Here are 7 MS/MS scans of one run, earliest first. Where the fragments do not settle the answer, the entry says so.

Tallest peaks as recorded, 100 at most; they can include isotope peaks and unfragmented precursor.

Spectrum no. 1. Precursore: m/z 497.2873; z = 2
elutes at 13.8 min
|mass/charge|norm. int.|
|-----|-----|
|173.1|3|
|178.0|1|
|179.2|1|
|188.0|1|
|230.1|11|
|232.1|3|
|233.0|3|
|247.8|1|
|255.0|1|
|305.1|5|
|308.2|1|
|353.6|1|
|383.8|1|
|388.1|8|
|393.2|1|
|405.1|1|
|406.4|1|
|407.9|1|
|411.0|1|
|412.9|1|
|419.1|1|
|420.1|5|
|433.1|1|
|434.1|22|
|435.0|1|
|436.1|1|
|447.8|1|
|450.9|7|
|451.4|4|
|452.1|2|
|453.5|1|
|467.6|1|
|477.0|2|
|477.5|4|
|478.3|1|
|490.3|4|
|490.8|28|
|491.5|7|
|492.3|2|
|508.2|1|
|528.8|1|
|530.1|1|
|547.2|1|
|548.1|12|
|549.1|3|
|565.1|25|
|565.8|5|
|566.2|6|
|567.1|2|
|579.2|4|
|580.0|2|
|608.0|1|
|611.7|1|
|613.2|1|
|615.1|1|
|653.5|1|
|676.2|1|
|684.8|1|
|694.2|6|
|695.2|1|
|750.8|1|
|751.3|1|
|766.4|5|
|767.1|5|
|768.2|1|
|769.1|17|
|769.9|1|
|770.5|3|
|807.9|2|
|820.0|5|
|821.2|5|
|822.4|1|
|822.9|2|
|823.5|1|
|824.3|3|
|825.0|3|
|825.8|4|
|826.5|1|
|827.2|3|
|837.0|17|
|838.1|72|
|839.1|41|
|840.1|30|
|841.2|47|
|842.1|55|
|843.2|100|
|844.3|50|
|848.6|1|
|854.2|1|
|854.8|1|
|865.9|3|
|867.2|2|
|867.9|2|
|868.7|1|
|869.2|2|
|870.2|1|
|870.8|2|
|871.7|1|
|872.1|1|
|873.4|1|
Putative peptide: no reliable match
Precursor neutral mass: 992.560 Da

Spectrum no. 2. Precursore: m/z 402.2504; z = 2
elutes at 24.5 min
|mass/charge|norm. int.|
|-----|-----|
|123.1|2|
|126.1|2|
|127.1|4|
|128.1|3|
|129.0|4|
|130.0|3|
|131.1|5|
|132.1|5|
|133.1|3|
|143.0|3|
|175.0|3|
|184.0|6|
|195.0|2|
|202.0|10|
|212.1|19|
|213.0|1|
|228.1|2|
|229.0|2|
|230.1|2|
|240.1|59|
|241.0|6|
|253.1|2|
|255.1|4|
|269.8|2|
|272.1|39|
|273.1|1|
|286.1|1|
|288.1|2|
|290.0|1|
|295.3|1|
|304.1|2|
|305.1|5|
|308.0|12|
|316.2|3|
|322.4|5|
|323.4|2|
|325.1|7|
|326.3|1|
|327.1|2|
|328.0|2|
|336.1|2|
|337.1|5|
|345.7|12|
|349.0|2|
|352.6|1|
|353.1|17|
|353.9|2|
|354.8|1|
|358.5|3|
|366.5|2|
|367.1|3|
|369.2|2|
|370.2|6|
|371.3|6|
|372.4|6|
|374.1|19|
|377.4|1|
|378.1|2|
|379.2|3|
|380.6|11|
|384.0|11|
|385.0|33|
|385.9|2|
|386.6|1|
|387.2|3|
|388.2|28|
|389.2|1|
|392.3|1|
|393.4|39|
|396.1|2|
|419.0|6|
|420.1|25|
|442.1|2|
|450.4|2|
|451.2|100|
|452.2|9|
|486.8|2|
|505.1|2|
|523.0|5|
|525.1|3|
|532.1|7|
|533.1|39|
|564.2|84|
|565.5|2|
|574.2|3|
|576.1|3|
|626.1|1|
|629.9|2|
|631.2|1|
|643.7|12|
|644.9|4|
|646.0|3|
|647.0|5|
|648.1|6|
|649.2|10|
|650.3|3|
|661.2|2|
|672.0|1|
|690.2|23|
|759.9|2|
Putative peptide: no confident match
Precursor neutral mass: 802.486 Da

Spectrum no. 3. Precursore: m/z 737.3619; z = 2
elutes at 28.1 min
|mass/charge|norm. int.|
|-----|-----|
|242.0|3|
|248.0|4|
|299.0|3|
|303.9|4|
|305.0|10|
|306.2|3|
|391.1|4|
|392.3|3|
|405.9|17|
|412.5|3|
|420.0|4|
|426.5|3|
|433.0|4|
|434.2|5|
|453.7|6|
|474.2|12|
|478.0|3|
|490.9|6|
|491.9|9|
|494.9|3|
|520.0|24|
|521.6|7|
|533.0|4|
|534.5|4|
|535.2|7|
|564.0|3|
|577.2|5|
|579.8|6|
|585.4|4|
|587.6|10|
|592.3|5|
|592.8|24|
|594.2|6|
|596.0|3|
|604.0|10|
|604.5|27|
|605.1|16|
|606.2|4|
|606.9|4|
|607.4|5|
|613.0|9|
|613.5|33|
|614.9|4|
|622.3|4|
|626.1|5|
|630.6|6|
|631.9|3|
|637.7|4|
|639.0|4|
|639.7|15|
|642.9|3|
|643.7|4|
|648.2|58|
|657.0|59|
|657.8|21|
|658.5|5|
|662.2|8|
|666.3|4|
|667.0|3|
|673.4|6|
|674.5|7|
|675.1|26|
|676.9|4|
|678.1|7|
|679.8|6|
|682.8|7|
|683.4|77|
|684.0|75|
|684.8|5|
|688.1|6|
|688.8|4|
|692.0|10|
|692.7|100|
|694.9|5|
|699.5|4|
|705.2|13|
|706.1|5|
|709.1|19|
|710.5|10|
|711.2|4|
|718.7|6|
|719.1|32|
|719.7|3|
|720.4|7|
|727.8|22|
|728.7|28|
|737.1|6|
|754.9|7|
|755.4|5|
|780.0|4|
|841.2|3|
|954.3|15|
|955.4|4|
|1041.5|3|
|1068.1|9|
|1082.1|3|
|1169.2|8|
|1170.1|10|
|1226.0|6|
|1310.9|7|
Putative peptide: not identified
Precursor neutral mass: 1472.709 Da

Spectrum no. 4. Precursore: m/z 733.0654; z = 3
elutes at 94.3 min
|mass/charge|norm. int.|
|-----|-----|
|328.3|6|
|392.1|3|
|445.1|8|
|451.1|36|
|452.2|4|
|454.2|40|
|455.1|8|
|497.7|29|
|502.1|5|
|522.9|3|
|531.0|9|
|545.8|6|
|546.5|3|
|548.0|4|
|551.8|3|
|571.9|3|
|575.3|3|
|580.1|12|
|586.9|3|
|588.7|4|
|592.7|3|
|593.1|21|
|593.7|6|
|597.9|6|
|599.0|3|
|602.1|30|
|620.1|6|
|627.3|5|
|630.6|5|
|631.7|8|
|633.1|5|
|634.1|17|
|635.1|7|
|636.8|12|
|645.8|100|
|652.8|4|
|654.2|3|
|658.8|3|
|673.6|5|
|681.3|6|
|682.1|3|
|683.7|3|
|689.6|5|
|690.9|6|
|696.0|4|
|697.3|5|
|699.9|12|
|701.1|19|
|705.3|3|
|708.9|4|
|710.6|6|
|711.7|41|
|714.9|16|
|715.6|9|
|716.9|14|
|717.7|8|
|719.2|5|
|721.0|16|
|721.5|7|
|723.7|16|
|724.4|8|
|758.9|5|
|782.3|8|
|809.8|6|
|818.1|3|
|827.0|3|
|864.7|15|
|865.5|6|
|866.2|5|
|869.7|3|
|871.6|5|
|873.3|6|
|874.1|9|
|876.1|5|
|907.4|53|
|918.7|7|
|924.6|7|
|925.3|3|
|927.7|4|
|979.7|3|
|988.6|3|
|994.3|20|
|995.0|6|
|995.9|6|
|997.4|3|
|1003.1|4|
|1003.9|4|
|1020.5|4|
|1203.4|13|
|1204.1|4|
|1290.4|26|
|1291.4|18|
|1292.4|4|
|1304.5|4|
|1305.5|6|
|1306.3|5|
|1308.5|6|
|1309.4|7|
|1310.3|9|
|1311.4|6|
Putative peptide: none found
Precursor neutral mass: 2196.174 Da

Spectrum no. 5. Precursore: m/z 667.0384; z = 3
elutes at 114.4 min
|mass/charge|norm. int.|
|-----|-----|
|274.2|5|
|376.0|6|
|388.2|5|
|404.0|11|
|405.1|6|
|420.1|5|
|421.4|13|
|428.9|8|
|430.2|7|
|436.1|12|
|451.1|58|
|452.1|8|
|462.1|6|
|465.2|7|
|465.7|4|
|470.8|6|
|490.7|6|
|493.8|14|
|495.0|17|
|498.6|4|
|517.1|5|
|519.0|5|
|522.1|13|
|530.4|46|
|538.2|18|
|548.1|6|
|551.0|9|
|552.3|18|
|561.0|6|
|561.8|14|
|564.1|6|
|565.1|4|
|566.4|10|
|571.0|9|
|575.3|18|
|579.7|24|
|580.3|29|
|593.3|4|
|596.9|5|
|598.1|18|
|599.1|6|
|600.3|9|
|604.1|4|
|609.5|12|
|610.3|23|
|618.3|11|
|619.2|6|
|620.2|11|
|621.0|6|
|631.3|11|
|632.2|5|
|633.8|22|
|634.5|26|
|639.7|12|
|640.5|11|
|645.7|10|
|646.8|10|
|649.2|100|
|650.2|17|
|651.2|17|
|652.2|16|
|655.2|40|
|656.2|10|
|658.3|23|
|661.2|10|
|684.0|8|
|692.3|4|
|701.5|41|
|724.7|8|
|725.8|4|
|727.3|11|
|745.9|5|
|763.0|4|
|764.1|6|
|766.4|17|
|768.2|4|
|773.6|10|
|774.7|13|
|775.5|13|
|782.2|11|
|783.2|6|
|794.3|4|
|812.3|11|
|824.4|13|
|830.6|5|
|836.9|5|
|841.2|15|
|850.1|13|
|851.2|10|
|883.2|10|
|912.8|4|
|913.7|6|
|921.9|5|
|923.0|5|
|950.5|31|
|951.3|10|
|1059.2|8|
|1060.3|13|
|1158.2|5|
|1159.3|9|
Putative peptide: [TMTpro]-EQLAIEAVNEM[Oxidation]K[TMTpro]
ID confidence: 0.90
Chemical formula: C74[13C]14H149N17[15N]4O28S | Theoretical neutral mass: 1998.0953 Da | Backbone bonds with an ion: 5 of 11 | Precursor neutral mass: 1998.093 Da | Residues whose order the peaks leave open: E1-A7
Labelled peaks:
y1 +K[TMTpro] 451.1
y2 +M[Oxidation] 598.1
y3 +E 727.3
y4 +N 841.2
b7 1059.2
b7++ 530.4
b8++ +V 579.7
b10++ +NE 701.5
y1 13C 452.1
y2 13C 599.1

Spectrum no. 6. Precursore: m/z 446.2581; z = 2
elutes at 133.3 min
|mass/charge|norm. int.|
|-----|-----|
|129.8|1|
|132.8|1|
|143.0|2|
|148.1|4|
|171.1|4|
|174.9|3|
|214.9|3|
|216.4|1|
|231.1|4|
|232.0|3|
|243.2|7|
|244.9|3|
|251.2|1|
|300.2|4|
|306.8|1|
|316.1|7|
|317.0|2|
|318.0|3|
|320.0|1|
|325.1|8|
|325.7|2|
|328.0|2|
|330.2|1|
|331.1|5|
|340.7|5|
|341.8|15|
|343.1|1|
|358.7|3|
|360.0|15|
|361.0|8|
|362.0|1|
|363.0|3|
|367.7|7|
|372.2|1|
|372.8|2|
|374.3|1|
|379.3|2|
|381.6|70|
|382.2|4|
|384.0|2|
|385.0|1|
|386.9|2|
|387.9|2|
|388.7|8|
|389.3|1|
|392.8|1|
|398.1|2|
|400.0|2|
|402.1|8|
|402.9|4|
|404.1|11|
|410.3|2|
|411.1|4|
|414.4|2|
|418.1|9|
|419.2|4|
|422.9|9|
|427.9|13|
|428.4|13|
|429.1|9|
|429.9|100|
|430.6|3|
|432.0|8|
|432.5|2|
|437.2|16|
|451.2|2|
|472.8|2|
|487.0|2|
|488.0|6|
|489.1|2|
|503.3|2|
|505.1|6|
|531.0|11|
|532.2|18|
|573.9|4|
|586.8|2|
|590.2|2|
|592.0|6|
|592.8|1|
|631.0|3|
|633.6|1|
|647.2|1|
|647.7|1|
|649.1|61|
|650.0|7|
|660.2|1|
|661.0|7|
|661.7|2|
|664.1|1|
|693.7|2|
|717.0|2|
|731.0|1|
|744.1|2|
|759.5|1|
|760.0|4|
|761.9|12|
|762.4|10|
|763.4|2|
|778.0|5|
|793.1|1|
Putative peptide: no peptide assigned
Precursor neutral mass: 890.502 Da

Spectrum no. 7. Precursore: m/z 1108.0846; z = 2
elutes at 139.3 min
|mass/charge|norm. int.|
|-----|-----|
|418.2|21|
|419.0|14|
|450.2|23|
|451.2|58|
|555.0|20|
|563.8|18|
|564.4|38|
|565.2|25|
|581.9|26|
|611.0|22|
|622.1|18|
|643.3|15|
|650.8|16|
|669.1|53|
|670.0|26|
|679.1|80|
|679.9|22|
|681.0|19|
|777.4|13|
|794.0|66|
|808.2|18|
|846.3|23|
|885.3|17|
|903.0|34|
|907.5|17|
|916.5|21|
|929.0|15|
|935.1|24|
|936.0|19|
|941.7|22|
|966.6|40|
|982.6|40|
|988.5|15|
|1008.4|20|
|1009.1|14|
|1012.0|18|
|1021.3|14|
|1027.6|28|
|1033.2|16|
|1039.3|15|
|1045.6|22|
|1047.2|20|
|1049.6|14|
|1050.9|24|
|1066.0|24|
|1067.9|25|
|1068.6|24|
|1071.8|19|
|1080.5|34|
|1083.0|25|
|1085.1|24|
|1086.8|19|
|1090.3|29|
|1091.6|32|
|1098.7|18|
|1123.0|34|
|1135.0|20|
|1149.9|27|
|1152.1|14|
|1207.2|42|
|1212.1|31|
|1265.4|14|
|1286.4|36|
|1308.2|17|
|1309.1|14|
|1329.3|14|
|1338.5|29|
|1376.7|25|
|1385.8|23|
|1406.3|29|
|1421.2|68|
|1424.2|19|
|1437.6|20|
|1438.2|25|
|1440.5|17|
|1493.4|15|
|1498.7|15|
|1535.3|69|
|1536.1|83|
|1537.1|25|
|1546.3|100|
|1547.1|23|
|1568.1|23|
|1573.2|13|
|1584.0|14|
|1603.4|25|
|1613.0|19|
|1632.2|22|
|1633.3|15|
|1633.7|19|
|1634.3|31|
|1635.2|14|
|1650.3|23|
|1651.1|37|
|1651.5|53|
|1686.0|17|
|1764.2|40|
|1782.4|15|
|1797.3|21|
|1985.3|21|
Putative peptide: none found
Precursor neutral mass: 2214.155 Da

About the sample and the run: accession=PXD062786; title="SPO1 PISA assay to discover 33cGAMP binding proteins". The sample is from Bacillus phage SPO1. Sample conditions: material: phage-infected cell lysate; extract: soluble protein after heat treatment (PISA); multiplexed conditions: buffer control, 3′3′-cGAMP 200 µM, 3′3′-cGG 200 µM; heat gradient 48–58 °C. Protease used: trypsin. Instrument: Orbitrap Eclipse, CID. The fragment scans are low resolution (about ±0.5 m/z).